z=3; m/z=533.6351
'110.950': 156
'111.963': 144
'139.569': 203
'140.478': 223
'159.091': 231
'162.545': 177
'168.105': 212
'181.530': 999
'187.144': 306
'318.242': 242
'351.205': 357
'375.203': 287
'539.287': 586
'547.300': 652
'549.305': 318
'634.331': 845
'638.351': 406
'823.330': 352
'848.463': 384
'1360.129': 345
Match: PVVQDVLTISPFQR
Confidence in the match: highly likely
Molecular formula: C73H119N19O21
Monoisotopic mass: 1597.8828 Da
Error: +0.4 ppm
Intensity explained: 39%
Bond coverage: 5 of 13
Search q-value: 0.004
Protein's organism: Mus musculus
Precursor neutral mass: 1597.883 Da
Order taken from the database: P1-D5, T8-I9, P11-R14
Marked peaks: 547.300: y4, 634.331: y5, 848.463: y7, 539.287: b5, 638.351: b6

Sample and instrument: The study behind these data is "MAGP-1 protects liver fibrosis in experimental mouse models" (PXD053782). Taxonomy: Mus musculus. The proteins underwent trypsin digestion. MS/MS on LTQ Orbitrap Elite, fragmentation by HCD.